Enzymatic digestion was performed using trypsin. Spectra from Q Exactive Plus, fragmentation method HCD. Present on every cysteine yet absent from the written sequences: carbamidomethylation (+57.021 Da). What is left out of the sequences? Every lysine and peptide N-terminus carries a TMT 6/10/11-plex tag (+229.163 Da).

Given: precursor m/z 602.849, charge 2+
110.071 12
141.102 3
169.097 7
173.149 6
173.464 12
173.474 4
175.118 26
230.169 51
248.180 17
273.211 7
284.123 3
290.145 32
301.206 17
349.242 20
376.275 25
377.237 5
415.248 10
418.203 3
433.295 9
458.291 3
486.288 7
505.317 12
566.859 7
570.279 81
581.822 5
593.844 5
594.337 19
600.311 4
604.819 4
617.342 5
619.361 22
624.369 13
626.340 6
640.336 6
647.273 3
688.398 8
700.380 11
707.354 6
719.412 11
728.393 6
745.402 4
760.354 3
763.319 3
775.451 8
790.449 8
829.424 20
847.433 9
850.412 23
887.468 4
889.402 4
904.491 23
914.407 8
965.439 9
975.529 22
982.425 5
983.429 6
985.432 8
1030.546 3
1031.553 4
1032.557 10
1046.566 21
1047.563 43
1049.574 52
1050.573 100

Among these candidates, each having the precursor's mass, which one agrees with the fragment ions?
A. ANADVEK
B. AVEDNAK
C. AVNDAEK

It is A, ANADVEK.

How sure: 95%
Peaks accounted for: 230.169 [tag ion]; 376.275 [y1]; 904.491 [y6]; 829.424 [b6]; 594.337 [precursor-17(2+)]; 301.206 [b1]; 505.317 [y2]; 719.412 [y4]; 700.380 [b5]; 415.248 [b2]; 790.449 [y5]; 273.211 [a1]; 486.288 [b3]; 593.844 [precursor-18(2+)]; 887.468 [y6-17]; 458.291 [a3]